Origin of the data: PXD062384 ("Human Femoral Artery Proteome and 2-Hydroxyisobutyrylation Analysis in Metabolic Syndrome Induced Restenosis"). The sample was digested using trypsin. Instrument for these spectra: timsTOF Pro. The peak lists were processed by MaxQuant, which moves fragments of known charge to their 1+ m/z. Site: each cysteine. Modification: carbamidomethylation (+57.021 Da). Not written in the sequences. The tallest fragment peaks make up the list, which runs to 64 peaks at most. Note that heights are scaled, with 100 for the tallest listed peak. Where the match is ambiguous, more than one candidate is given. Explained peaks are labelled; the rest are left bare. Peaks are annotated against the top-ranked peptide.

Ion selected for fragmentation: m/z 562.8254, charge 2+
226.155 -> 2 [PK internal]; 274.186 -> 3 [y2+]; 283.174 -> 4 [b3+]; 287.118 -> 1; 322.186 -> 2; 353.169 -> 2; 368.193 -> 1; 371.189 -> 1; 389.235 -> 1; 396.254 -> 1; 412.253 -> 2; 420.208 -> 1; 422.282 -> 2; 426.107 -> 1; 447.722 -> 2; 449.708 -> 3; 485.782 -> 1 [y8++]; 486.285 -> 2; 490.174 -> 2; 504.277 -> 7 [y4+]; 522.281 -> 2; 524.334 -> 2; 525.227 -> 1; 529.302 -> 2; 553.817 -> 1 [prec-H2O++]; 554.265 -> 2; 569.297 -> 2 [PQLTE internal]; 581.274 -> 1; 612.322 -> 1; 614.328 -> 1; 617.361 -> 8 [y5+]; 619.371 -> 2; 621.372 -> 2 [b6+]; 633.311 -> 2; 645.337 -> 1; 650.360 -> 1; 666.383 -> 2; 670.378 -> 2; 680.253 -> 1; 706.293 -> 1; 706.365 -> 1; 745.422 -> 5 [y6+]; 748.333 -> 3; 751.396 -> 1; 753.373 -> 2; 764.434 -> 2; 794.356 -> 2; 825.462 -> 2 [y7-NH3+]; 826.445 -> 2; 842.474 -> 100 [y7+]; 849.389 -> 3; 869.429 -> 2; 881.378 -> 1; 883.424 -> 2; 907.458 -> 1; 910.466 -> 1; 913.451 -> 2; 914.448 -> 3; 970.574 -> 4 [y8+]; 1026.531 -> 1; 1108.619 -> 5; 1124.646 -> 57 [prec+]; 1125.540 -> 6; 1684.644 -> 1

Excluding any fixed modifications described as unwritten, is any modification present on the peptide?
The answer is no.

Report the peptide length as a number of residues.
It has 10 residues.

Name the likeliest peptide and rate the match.
GPKPQLTEVR
P(correct): 99%